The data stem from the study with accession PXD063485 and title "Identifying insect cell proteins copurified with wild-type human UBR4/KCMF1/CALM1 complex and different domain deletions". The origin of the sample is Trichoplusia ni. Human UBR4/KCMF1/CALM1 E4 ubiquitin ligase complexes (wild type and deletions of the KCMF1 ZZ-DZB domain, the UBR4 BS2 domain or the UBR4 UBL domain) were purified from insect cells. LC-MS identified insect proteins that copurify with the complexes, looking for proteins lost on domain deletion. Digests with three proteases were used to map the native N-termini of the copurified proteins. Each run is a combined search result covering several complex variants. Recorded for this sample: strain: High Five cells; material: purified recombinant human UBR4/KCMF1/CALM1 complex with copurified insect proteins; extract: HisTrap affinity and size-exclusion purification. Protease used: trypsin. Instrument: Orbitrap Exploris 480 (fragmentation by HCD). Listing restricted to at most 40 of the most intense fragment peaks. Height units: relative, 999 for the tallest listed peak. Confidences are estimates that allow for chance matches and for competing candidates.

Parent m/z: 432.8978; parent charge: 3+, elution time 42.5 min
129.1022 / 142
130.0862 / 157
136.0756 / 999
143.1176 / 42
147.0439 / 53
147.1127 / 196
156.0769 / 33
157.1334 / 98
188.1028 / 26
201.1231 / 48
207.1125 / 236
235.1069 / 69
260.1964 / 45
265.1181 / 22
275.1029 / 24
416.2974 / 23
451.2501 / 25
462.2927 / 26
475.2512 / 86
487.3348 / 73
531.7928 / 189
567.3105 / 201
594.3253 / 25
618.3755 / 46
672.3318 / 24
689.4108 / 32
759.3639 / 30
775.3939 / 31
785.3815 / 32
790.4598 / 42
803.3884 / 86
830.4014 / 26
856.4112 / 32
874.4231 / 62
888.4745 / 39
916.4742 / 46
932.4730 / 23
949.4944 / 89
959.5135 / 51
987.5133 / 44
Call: YAITDRDTTLK (prob. 0.99)
Molecular formula: C56H93N15O20
Error: -0.4 ppm
Intensity explained: 69%
Source protein: Structural maintenance of chromosomes protein (LOC113502179, A0A7E5WFC3)
Protein positions: 732-742
Protein's organism: Trichoplusia ni
Neutral mass: 1295.672 Da
Order not shown by the fragments: T4-D7
What each peak is:
y1 +K: 147.11
y2 +L: 260.20
y4 +TT: 462.29
y8: 949.49
y8^2: 475.25
y9^2 +I: 531.79
y10^2 +A: 567.31
b2 +YA: 235.11
y1-18: 129.10
y1-17: 130.09
y8-17: 932.47
a2: 207.11
Imm-Y: 136.08